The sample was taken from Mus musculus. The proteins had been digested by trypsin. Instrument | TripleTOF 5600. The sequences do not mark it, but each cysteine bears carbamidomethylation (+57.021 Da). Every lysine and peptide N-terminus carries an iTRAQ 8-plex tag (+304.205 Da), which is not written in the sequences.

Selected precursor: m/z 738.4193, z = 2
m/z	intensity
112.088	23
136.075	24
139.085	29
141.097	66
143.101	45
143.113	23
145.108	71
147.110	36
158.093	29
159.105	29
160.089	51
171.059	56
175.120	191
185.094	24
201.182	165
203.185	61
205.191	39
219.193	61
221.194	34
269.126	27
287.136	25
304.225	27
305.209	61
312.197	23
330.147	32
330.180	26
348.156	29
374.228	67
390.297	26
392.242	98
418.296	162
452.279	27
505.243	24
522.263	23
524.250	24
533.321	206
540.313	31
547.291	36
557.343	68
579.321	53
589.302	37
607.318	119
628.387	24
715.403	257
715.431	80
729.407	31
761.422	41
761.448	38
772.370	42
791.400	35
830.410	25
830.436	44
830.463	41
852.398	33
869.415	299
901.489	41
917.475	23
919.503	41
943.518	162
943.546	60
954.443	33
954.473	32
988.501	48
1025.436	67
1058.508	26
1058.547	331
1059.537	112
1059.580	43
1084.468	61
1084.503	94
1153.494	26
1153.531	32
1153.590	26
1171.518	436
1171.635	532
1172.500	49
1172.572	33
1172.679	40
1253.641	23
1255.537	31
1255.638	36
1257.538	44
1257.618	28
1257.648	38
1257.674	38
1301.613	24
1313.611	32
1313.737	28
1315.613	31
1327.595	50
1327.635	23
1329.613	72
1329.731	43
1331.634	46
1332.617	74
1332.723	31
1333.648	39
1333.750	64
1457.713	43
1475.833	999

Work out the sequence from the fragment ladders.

Taking the precursor at m/z 738.4193 with its charge of 2+, we get a neutral mass of 1474.824 Da.

Reading from the C-terminal end, the y series starts at water plus a proton (19.018):
y1 175.120: +156.102 = R
y(n) 557.343: +382.223 = a stretch that the mass alone does not identify
y(n) 628.387: +71.044 = A
y(n) 715.403: +87.016 = S
y(n) 830.436: +115.033 = D
y(n) 943.518: +113.082 = L/I
y(n) 1058.547: +115.029 = D
From the last y ion up to MH+: 417.28 = L/I with the terminal +304.21

b-ion ladder, read starting at the N-terminus, from a single proton (1.007):
b1 418.296: +417.289 = L/I with the terminal +304.21
b2 533.321: +115.025 = D
b4 761.422: +228.101 = a gap that could be D + L/I, or E + V, or M + P, or N + N
b6 919.503: +158.081 = a gap that could be A + S, or G + T

So far the sequence reads LDLDSA[382.223 Da]R, with masses in place of the unread parts. Each L may be isoleucine.

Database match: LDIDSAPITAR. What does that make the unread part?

The gap of 382.223 is PITA, calculated 382.222.
Peptide mass: 1474.830 Da (calculated).

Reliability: 99%
Peak identities: 175.120 -> y1, 557.343 -> y5, 628.387 -> y6, 715.403 -> y7, 830.436 -> y8, 943.518 -> y9, 1058.547 -> y10, 418.296 -> b1, 533.321 -> b2, 761.422 -> b4, 919.503 -> b6, 158.093 -> y1-NH3, 330.180 -> y3-NH3, 540.313 -> y5-NH3, 830.463 -> b5-H2O, 901.489 -> b6-H2O, 390.297 -> a1, 729.407 -> precursor-H2O^2, 1475.833 -> precursor, 112.088 -> imm. R-NH3